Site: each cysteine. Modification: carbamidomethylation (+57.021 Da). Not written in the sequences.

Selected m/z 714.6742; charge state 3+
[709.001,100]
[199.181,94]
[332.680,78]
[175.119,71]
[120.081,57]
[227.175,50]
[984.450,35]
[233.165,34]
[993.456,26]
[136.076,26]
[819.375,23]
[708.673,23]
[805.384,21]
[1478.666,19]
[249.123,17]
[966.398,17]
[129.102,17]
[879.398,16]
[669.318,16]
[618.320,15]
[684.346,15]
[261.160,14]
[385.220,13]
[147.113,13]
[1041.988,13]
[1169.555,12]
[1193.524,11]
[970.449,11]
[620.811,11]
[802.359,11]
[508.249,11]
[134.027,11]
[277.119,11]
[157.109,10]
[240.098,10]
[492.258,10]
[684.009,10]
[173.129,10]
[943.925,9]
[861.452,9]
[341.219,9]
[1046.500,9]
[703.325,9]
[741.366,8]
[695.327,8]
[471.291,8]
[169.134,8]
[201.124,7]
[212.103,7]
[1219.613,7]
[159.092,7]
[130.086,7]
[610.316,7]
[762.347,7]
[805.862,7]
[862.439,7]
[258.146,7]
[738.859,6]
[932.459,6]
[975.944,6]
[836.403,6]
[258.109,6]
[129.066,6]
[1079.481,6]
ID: none found
Neutral mass: 2141.001 Da

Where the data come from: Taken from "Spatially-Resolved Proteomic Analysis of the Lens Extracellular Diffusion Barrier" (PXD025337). Taxon: Bos taurus. Conditions of this sample: material: lens cortex (laser capture microdissected). The proteins underwent trypsin digestion. The mass spectrometer used was Q Exactive Plus, with HCD as the fragmentation method.